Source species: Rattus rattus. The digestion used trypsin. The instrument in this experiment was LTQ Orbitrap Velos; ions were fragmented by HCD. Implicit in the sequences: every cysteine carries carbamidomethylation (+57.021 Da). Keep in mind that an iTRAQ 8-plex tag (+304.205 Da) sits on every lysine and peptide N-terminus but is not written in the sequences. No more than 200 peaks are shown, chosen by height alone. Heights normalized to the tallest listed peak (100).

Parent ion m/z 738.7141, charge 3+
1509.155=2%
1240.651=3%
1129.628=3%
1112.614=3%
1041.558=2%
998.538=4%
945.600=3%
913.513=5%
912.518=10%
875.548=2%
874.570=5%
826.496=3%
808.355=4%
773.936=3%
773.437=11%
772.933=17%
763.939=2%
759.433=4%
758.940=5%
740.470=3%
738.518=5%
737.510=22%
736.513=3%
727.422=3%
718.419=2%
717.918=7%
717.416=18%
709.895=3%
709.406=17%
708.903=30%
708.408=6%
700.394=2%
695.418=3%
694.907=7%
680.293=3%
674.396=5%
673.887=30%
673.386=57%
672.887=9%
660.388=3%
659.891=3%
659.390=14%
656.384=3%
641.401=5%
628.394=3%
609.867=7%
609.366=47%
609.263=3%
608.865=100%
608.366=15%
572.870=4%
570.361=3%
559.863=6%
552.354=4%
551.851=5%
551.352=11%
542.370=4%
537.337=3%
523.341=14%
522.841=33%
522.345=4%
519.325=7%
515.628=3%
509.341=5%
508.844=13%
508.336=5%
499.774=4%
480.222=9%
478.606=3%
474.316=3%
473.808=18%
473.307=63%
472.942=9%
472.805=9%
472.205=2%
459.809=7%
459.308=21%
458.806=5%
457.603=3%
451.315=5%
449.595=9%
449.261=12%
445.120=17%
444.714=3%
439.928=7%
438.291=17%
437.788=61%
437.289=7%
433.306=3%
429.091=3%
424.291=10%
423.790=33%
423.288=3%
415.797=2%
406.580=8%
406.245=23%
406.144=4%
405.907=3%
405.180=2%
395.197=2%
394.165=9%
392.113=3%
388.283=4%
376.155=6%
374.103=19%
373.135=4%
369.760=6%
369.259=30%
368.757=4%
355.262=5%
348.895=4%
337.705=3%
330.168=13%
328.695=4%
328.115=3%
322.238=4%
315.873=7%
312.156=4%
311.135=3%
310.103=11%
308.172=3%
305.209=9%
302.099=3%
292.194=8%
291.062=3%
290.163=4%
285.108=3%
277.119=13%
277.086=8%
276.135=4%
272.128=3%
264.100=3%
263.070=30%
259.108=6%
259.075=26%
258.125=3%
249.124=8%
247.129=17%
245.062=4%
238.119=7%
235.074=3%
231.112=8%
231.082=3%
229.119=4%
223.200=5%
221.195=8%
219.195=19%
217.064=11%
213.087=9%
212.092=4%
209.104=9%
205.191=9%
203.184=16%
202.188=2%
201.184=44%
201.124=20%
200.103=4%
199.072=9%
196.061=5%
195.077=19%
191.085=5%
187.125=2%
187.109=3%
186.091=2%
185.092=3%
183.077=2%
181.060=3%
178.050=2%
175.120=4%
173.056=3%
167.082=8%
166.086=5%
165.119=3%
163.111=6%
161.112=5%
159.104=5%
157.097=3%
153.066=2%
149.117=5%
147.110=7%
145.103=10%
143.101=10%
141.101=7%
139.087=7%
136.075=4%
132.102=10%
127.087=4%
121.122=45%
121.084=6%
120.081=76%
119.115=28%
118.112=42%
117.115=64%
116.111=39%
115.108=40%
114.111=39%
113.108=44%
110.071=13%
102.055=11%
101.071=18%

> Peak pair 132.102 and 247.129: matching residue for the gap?
Spacing 115.027 -> aspartate (D), residue mass 115.027.

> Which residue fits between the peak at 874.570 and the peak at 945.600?
Subtraction gives 71.030, which matches the residue mass of alanine (A) (71.037).

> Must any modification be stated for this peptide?
Yes, record oxidation on M12.

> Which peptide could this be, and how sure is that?
#1 KHAVGDEAQFEM(ox)DI, very strong, 99%

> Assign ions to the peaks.
* 101.071 = imm. Q
* 102.055 = imm. E
* 110.071 = imm. H
* 113.108 = reporter
* 114.111 = reporter
* 115.108 = reporter
* 116.111 = reporter
* 117.115 = reporter
* 118.112 = reporter
* 119.115 = reporter
* 121.122 = reporter
* 132.102 = y1+
* 229.119 = y2-H2O+
* 247.129 = y2+
* 272.128 = int VGD
* 302.099 = int GDE
* 305.209 = tag ion
* 308.172 = int HAV
* 330.168 = y3-CH4SO+
* 369.259 = b1++
* 369.760 = b1++ 13C
* 373.135 = int GDEA
* 374.103 = int EM(ox)D-H2O
* 376.155 = y3-H2O+
* 392.113 = int EM(ox)D
* 394.165 = y3+
* 405.180 = int QFE
* 437.788 = b2++
* 438.291 = b2++ 13C
* 473.307 = b3++
* 473.808 = b3++ 13C
* 474.316 = b3++ 13C2
* 522.841 = b4++
* 523.341 = b4++ 13C
* 551.352 = b5++
* 551.851 = b5++ 13C
* 552.354 = b5++ 13C2
* 608.865 = b6++
* 609.366 = b6++ 13C
* 609.867 = b6++ 13C2
* 673.386 = b7++
* 673.887 = b7++ 13C
* 674.396 = b7++ 13C2
* 700.394 = b8-NH3++
* 708.903 = b8++
* 709.406 = b8++ 13C
* 709.895 = b8++ 13C2
* 772.933 = b9++
* 773.437 = b9++ 13C
* 773.936 = b9++ 13C2
* 874.570 = b2+
* 945.600 = b3+

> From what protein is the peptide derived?
Eukaryotic translation initiation factor 4E binding protein 2 (Eif4ebp2, A0A0G2K113, Rattus norvegicus), residues 107 to 120.

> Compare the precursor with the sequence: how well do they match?
Theoretical m/z = 738.7155, thus error = -2.0 ppm.